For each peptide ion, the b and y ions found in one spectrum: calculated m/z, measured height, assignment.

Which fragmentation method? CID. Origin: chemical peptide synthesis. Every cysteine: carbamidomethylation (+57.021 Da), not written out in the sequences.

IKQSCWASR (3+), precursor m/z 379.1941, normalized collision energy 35
167.098 24 y3++
175.119 119 y1+
229.142 24 b4++
242.186 166 b2+
260.137 214 y4++
262.151 452 y2+
309.157 428 b5++
333.188 999 y3+
340.153 166 y5++
370.245 238 b3+
402.197 357 b6++
437.716 190 b7++
447.698 571 y7++
457.277 48 b4+
511.745 999 y8++
519.267 690 y4+
617.308 143 b5+

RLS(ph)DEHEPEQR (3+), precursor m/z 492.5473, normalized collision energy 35
175.119 30 y1+
265.140 80 y4++
270.192 60 b2+
303.178 290 y2+
398.191 120 y6++
409.663 200 b6++
432.220 40 y3+
437.191 10 b3+
462.712 999 y7++
474.185 569 b7++
520.226 70 y8++
529.273 939 y4+
552.218 470 b4+
587.232 230 b9++
603.725 70 y9++
651.262 20 b10++
658.315 190 y5+
660.267 20 y10++
681.260 30 b5+
818.319 30 b6+
947.362 20 b7+

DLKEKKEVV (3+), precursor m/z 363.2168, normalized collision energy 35
118.086 71 y1+
229.118 43 b2+
301.697 100 y5++
371.727 86 b6++
430.266 442 y7++
436.248 43 b7++
474.292 29 y4+
486.256 999 b4+
614.351 29 b5+
742.446 29 b6+

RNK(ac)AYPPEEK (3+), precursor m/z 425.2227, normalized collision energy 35
136.079 260 b2++
147.113 40 y1+
221.132 60 b3++
256.651 160 b4++
276.155 10 y2+
300.155 440 y5++
338.182 699 b5++
381.687 80 y6++
386.709 100 b6++
405.198 30 y3+
417.206 90 y7++
441.257 110 b3+
499.756 20 b8++
502.251 110 y4+
512.294 629 b4+
564.278 50 b9++
599.304 999 y5+
675.357 180 b5+
762.367 140 y6+

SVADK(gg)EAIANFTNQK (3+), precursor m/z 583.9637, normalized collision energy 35
187.108 110 b2+
258.145 30 b3+
275.171 10 y2+
319.169 10 y5++
372.680 20 b6++
373.172 30 b4+
376.190 40 y6++
389.214 150 y3+
408.198 20 b7++
411.709 80 y7++
464.740 130 b8++
468.251 70 y8++
490.262 240 y4+
500.259 170 b9++
503.769 270 y9++
557.280 110 b10++
568.291 40 y10++
615.310 30 b5+
630.815 140 b11++
637.330 140 y5+
681.338 190 b12++
689.360 50 y11++
738.360 40 b13++
744.352 40 b6+
746.873 80 y12++
751.373 240 y6+
782.392 999 y13++
802.389 50 b14++
815.389 80 b7+
822.410 130 y7+
831.926 10 y14++
928.473 70 b8+
935.495 10 y8+
999.511 30 b9+

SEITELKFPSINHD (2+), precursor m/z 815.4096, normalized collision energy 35
271.104 110 y2+
330.166 150 b3+
385.147 270 y3+
415.196 120 y7++
431.214 50 b4+
479.243 70 y8++
498.231 140 y4+
535.785 30 y9++
560.256 310 b5+
566.798 60 b10++
585.263 160 y5+
600.306 50 y10++
650.830 240 y11++
673.340 160 b6+
680.361 30 b12++
682.315 999 y6+
707.372 260 y12++
748.891 220 b13++
771.894 50 y13++
801.435 140 b7+
829.384 679 y7+
948.504 300 b8+
957.479 390 y8+
1045.556 30 b9+
1070.563 310 y9+
1132.589 50 b10+
1199.605 90 y10+
1300.653 70 y11+
1359.715 180 b12+
1413.737 50 y12+

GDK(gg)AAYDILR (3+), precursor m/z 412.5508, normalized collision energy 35
173.056 40 b2+
175.119 60 y1+
201.147 130 y3++
208.100 20 b3++
258.661 150 y4++
279.138 470 b5++
288.203 629 y2+
340.192 989 y5++
360.669 470 b6++
375.711 100 y6++
401.287 519 y3+
418.183 20 b7++
474.725 210 b8++
486.231 170 b4+
516.314 999 y4+
531.267 80 b9++
532.298 180 y8++
557.268 559 b5+
589.812 60 y9++
679.377 360 y5+
720.331 120 b6+
750.414 30 y6+
835.358 90 b7+

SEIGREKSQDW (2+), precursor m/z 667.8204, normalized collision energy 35
205.097 10 y1+
217.082 60 b2+
320.124 70 y2+
330.166 20 b3+
396.680 10 y6++
400.717 10 b7++
444.233 30 b8++
448.183 30 y3+
503.241 40 y8++
508.262 60 b9++
535.215 50 y4+
543.289 80 b5+
559.783 340 y9++
565.775 999 b10++
624.304 30 y10++
672.331 30 b6+
792.352 20 y6+
800.426 380 b7+
887.458 40 b8+
1005.475 80 y8+
1015.517 60 b9+
1118.559 40 y9+
1130.544 20 b10+

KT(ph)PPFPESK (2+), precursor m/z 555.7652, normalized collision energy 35
230.624 20 y4++
234.145 150 y2+
310.116 470 b2+
401.211 60 y7++
460.240 150 y4+
491.718 10 y8++
607.309 10 y5+
651.290 70 b5+
704.361 30 y6+
801.414 999 y7+
877.386 150 b7+
964.418 30 b8+
982.428 40 y8+

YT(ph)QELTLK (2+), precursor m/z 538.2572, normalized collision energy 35
260.197 200 y2+
345.085 240 b2+
361.245 589 y3+
366.219 120 y6++
456.726 60 y7++
473.143 120 b3+
474.329 739 y4+
602.186 170 b4+
603.371 629 y5+
715.270 130 b5+
731.430 999 y6+
816.318 60 b6+
912.444 220 y7+
929.402 90 b7+